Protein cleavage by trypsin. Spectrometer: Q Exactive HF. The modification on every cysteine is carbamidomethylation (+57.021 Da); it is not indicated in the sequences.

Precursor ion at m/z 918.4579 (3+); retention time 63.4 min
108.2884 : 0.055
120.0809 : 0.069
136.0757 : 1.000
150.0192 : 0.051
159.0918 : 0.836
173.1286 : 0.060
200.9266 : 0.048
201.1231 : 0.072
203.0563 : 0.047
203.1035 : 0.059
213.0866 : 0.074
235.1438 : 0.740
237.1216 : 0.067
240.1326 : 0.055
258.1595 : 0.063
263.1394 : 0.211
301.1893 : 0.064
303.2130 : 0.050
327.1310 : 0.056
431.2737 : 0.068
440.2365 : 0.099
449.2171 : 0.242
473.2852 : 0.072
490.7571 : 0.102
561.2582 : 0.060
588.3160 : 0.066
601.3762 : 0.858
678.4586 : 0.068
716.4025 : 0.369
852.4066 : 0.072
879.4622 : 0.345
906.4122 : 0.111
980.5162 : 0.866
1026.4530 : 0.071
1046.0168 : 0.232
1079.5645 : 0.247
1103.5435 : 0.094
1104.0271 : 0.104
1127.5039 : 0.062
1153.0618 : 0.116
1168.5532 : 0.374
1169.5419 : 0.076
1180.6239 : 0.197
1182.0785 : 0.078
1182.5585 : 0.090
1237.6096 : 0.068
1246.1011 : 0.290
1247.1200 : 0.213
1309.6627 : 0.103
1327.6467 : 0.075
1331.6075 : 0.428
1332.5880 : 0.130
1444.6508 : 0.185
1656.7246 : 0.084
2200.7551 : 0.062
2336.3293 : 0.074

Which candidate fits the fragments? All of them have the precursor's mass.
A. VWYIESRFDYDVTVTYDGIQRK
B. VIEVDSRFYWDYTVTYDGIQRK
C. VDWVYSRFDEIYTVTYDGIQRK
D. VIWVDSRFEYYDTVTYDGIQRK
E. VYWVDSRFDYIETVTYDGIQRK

E. Number of matched b and y ions: 14 for A, 12 for B, 14 for C, 12 for D and 21 for E.

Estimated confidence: 99%
What each peak is: 136.08: imm. Y, 980.52: y8, 601.38: y5, 159.09: imm. W, 235.14: a2, 1331.61: b10, 1168.55: b9, 716.40: y6, 879.46: y7, 1246.10: y20^2+, 1079.56: y9, 449.22: b3, 1046.02: y17^2+, 263.14: b2, 1180.62: y10, 1153.06: y19^2+, 1309.66: y11, 490.76: y8^2+, 440.24: y7^2+, 1103.54: y18^2+, 1327.65: y21^2+, 201.12: TV internal, 120.08: imm. F, 1237.61: y20-17^2+, 431.27: y3, 301.19: y5^2+, 173.13: TV-28 internal, 303.21: y2